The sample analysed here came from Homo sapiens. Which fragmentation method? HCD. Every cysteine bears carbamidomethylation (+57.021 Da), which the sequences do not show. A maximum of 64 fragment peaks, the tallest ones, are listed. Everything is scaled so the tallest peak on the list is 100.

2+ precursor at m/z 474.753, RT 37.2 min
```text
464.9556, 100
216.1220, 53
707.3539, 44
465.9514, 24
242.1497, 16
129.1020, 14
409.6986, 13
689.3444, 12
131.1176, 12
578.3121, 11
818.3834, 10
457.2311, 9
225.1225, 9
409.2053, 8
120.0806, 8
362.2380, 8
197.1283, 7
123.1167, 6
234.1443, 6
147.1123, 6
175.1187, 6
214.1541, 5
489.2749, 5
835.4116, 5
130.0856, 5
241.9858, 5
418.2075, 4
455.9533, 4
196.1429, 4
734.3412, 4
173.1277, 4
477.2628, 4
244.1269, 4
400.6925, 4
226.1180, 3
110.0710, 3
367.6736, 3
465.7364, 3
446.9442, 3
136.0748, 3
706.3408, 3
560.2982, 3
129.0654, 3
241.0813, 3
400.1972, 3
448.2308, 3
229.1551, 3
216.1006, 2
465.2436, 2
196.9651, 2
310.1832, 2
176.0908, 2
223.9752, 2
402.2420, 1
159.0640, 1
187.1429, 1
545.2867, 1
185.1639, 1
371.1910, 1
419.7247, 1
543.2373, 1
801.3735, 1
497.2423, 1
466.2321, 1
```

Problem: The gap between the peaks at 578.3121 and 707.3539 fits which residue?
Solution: The spacing of 129.0418 matches glutamate (E), whose residue mass is 129.0426.

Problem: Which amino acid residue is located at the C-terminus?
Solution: Lysine (K)

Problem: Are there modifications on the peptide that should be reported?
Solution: None to report.

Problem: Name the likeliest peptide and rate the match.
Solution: LQETDKSK
Chance of being right: 99%

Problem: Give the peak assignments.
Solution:
mz,ion
707.3539,y6
242.1497,b2
129.1020,y1-H2O
409.6986,y7-NH3++
689.3444,y6-H2O
578.3121,y5
818.3834,y7-NH3
225.1225,b2-NH3
409.2053,y7-H2O++
362.2380,y3
234.1443,y2
147.1123,y1
214.1541,a2
835.4116,y7
130.0856,y1-NH3
418.2075,y7++
477.2628,y4
560.2982,y5-H2O
371.1910,b3

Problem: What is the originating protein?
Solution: Protein LYRIC (MTDH, Q86UE4), residues 540 to 547.

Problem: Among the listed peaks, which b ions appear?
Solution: b2 and b3.

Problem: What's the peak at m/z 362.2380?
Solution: The ion y3 accounts for m/z 362.2380: the last 3 residues (KSK), charge 1+.